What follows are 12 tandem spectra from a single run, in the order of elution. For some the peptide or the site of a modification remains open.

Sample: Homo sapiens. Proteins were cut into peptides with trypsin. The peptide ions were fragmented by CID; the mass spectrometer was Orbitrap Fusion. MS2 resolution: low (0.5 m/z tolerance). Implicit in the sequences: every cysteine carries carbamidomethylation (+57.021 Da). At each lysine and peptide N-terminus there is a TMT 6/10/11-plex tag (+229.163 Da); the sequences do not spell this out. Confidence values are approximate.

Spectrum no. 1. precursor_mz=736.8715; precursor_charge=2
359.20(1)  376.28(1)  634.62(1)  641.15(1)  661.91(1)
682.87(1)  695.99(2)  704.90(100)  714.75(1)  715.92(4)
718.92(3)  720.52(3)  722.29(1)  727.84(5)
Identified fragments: 727.84 (precursor-18(2+)), 720.52 (b4)
Candidate peptides:
- EMTETM[Oxidation]EK - 70%
- EM[Oxidation]TETMEK - 20%
The peaks do not settle the modification site.
Protein match: Unconventional myosin-Va (MYO5A, Q9Y4I1) | Position in protein: 1051-1058

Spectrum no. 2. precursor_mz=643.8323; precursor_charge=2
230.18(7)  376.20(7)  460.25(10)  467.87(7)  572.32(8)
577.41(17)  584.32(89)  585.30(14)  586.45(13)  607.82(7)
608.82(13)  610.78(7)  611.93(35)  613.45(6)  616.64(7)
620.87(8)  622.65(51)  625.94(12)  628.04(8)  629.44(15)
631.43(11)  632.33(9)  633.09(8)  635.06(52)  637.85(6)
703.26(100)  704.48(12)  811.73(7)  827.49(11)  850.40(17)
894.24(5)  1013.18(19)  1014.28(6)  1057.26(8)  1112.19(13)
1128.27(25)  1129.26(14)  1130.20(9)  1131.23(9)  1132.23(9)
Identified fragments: 703.26 (b4), 584.32 (y4), 635.06 (precursor-18(2+)), 850.40 (b5), 585.30 (y4 iso1), 827.49 (y6), 460.25 (b2)
Candidate peptides:
- TEQDFYVR - 98%
Molecular formula: C55[13C]4H88N13[15N]O18 | Protein match: Transcription factor COE1 (EBF1, Q9UH73) | Position in protein: 122-129

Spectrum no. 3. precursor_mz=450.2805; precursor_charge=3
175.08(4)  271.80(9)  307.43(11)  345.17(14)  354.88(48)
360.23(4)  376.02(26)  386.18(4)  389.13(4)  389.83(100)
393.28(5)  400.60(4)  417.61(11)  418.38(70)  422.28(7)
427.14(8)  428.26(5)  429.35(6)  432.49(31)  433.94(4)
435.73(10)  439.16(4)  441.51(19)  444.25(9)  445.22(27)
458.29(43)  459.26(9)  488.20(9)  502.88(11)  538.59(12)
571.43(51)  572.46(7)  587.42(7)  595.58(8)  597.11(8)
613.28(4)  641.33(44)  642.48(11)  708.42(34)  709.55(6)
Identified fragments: 389.83 (b5(2+)), 571.43 (y5), 354.88 (y6(2+)), 641.33 (b4), 458.29 (y4), 708.42 (y6), 445.22 (b2), 345.17 (y3), 538.59 (b8(2+)), 642.48 (b4 iso1), 502.88 (b7(2+)), 271.80 (b3(2+)), 459.26 (y4 iso1), 427.14 (b2-18), 572.46 (y5 iso1), 709.55 (y6 iso1), 175.08 (y1)
Candidate peptides:
- SQPVHILAVR - 99%
Molecular formula: C58[13C]4H106N17[15N]O15 | Protein match: Growth factor receptor-bound protein 10 (GRB10, Q13322) | Position in protein: 112-121

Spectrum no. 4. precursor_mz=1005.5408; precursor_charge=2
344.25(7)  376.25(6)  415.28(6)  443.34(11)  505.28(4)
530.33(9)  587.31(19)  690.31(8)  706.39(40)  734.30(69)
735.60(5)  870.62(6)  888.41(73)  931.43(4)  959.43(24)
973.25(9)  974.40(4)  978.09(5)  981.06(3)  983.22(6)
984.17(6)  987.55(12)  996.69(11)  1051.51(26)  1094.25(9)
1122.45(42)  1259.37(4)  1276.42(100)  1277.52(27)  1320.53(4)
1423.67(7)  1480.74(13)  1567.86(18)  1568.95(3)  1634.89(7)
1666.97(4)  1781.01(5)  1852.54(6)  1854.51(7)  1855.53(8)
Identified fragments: 1276.42 (y9), 888.41 (y6), 734.30 (b5), 1122.45 (b8), 706.39 (a5), 1277.52 (y9 iso1), 1051.51 (y7), 959.43 (b7), 587.31 (b4), 1567.86 (y12), 1480.74 (y11), 996.69 (precursor-18(2+)), 443.34 (b2), 530.33 (b3), 690.31 (y4), 1634.89 (b13), 1423.67 (y10), 344.25 (b1), 415.28 (a2), 870.62 (y6-18), 376.25 (y1), 1666.97 (y13), 505.28 (y2), 1320.53 (b10), 931.43 (a7), 1568.95 (y12 iso1)
Candidate peptides:
- NVSGFPQYPTGQEK - 99%
Molecular formula: C85[13C]8H142N20[15N]2O27 | Protein match: Transcription factor 20 (TCF20, Q9UGU0) | Position in protein: 720-733

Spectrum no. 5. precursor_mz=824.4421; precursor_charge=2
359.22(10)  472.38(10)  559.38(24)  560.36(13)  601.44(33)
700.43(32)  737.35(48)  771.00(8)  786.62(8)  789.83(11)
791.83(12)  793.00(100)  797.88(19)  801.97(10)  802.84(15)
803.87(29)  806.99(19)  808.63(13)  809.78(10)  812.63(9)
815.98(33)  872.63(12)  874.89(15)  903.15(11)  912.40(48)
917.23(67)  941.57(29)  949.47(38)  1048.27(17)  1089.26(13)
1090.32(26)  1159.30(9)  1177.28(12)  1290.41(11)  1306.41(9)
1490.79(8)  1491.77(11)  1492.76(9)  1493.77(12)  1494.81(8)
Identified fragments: 917.23 (b7), 1089.26 (b9)
Candidate peptides:
- LSSLSSLGDSAPER - 60%
- something unlisted - 40%

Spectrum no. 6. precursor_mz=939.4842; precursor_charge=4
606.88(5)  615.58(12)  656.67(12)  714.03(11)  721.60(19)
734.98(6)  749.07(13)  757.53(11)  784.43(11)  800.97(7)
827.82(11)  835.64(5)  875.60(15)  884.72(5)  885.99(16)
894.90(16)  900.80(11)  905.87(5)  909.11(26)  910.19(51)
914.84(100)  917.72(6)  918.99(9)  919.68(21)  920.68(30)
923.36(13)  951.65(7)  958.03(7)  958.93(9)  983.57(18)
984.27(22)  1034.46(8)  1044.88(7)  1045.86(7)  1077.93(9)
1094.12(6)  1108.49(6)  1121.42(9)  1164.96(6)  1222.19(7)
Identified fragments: 910.19 (y20-18(3+)), 920.68 (b7-18), 984.27 (y12(2+)), 894.90 (b16(2+)), 885.99 (b16-18(2+)), 714.03 (b12(2+)), 757.53 (b13(2+)), 1121.42 (y15(2+) or b27-18(3+)), 1077.93 (y14(2+)), 1034.46 (y13(2+)), 1222.19 (y17(2+)), 800.97 (b14(2+)), 1164.96 (y16(2+)), 835.64 (b15-18(2+))
Candidate peptides:
- RLAALALASSENSSSTPEECEEM[Oxidation]SEKPK - 60%
- something unlisted - 40%

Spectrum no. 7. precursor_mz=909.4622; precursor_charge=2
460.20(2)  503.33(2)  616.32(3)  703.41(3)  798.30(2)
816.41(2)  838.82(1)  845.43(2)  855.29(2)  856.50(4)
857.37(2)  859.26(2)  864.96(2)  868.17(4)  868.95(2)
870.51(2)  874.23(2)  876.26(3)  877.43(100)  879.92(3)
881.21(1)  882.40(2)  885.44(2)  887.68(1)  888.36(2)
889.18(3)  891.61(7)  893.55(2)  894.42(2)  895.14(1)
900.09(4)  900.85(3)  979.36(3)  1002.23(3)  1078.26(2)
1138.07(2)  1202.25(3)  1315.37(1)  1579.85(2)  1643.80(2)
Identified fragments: 703.41 (b5), 616.32 (b4), 979.36 (b7), 1002.23 (y8), 798.30 (b6-18), 816.41 (b6), 503.33 (b3), 1643.80 (b13)
Candidate peptides:
- SSVISIYVSESM[Oxidation]DR - 90%
Molecular formula: C74[13C]4H129N18[15N]O28S | Protein match: Desmoglein-2 (DSG2, Q14126) | Position in protein: 390-403

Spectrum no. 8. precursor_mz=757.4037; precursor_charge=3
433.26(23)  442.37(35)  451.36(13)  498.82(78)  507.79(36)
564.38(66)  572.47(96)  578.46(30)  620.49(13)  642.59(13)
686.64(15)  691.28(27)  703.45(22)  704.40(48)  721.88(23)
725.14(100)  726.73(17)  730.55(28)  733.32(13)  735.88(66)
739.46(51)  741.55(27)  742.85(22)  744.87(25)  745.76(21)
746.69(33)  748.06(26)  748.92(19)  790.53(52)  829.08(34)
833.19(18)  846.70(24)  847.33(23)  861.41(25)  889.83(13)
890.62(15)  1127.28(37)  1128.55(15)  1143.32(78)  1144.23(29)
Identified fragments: 572.47 (y10(2+)), 1143.32 (y10), 564.38 (b9(2+)), 790.53 (b13(2+)), 1127.28 (b9), 507.79 (b8(2+)), 1144.23 (y10 iso1), 691.28 (y6), 846.70 (b14(2+)), 890.62 (b15(2+)), 451.36 (b7(2+))
Candidate peptides:
- HSSDASSLLPQNILSQTSR - 90%
Molecular formula: C92[13C]4H161N28[15N]O34 | Protein match: WW domain-containing adapter protein with coiled-coil (WAC, Q9BTA9) | Position in protein: 208-226

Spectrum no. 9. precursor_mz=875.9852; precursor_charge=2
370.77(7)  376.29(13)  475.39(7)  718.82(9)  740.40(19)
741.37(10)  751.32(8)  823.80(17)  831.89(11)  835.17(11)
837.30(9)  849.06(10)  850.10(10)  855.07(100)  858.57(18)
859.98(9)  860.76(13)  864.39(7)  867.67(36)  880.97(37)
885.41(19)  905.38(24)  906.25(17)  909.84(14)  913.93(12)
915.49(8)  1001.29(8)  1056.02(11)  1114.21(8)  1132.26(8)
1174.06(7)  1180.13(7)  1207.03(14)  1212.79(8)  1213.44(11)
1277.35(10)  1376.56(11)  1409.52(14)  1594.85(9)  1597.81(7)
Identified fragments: 376.29 (y1), 837.30 (y5), 751.32 (b4), 475.39 (y2)
Candidate peptides:
- INYMYAQYVK - 90%
Molecular formula: C77[13C]8H129N15[15N]2O20S | Protein match: cGMP-specific 3',5'-cyclic phosphodiesterase (PDE5A, O76074) | Position in protein: 407-416

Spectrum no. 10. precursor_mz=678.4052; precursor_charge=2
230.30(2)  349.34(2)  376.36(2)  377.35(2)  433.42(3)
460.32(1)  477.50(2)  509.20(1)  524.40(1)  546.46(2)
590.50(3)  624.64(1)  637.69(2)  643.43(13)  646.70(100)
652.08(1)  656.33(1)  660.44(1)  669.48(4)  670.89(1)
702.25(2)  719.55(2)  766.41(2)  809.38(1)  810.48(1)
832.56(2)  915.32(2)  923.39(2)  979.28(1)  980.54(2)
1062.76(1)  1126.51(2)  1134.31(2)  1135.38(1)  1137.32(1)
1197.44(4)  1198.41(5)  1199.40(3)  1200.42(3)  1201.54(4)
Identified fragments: 669.48 (precursor-18(2+)), 590.50 (y3), 719.55 (y4), 377.35 (b1), 376.36 (y1), 832.56 (y5)
Candidate peptides:
- FM[Oxidation]IELTK - 90%
Molecular formula: C57[13C]8H108N10[15N]2O16S | Protein match: Zinc finger MYM-type protein 4 (ZMYM4, Q5VZL5) | Position in protein: 1335-1341

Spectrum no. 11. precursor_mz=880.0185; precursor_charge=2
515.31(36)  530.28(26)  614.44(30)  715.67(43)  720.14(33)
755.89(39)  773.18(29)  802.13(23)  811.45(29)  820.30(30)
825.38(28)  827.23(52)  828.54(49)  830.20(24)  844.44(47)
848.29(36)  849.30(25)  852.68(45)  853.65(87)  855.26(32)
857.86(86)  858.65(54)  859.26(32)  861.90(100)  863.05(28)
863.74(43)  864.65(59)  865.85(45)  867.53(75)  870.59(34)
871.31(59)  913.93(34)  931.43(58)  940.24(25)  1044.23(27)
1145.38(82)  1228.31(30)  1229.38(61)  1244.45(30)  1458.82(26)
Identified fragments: 871.31 (precursor-18(2+)), 931.43 (y9), 828.54 (b6), 515.31 (b3), 614.44 (b4), 811.45 (b6-17), 1458.82 (y14)
Candidate peptides:
- ATLVTITNNIGSVAR - 90%
Molecular formula: C73[13C]4H136N21[15N]O24 | Protein match: Pantothenate kinase 3 (PANK3, Q9H999) | Position in protein: 292-306

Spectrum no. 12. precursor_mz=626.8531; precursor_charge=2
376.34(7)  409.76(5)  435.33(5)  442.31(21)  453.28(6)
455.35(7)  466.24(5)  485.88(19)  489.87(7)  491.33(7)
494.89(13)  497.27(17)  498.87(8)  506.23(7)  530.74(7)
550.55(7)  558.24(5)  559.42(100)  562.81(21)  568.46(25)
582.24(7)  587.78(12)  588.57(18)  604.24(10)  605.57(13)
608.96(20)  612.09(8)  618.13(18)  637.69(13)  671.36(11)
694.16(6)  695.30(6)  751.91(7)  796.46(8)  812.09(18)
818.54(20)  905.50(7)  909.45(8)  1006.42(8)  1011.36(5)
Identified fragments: 818.54 (b5), 618.13 (precursor-18(2+)), 671.36 (b4), 1006.42 (b7), 905.50 (b6), 582.24 (y5), 695.30 (y6), 558.24 (b3), 435.33 (y4)
Candidate peptides:
- QSILFSTEV - 90%
Molecular formula: C54[13C]4H94N11[15N]O18 | Protein match: Breakpoint cluster region protein (BCR, P11274) | Position in protein: 1263-1271